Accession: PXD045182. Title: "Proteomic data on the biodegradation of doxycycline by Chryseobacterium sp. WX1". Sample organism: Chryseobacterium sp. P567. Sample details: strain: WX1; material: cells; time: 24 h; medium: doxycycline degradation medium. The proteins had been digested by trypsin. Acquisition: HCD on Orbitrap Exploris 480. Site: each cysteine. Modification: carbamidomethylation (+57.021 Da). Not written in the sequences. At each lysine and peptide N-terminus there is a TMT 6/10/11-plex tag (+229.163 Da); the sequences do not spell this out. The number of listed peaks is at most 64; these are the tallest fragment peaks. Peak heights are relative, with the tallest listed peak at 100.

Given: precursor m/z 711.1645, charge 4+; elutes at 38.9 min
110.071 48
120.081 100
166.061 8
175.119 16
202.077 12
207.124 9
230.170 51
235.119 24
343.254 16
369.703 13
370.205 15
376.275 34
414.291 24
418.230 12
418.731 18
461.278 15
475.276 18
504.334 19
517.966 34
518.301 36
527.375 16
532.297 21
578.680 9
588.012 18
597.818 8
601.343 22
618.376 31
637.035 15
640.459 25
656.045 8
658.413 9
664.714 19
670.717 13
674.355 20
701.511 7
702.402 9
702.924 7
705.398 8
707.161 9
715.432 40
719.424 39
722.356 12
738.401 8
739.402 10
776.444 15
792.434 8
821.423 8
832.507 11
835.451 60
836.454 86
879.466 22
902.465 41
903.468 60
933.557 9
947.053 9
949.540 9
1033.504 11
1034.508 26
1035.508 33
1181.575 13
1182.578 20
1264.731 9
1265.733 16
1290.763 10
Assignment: LAPFGPHNMKPIFTLTNQK, probability 0.99
Bonds covered: 15 of 18 | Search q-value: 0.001 | Neutral mass: 2840.629 Da | Order not shown by the fragments: P3-F4, P6-H7, P11-I12
Assigned peaks:
110.071 48 Imm-H
120.081 100 Imm-F
166.061 8 ?
175.119 16 ?
202.077 12 ?
207.124 9 PH-CO internal
230.170 51 tag ion
235.119 24 PH internal
343.254 16 b1
369.703 13 ?
370.205 15 ?
376.275 34 y1
414.291 24 b2
418.230 12 ?
418.731 18 ?
461.278 15 ?
475.276 18 b7++
504.334 19 y2
517.966 34 b10+++
518.301 36 b10+++ M+1
527.375 16 ?
532.297 21 b8++
578.680 9 ?
588.012 18 b12+++
597.818 8 b9++
601.343 22 ?
618.376 31 y3
637.035 15 b13+++
640.459 25 ?
656.045 8 ?
658.413 9 b4
664.714 19 ?
670.717 13 b14+++
674.355 20 ?
701.511 7 ?
702.402 9 y4-NH3
702.924 7 ?
705.398 8 ?
707.161 9 ?
715.432 40 b5
719.424 39 y4
722.356 12 ?
738.401 8 ?
739.402 10 ?
776.444 15 b10++
792.434 8 ?
821.423 8 ?
832.507 11 y5
835.451 60 ?
836.454 86 ?
879.466 22 ?
902.465 41 ?
903.468 60 ?
933.557 9 y6
947.053 9 y12++
949.540 9 b7
1033.504 11 ?
1034.508 26 ?
1035.508 33 ?
1181.575 13 ?
1182.578 20 ?
1264.731 9 ?
1265.733 16 ?
1290.763 10 y9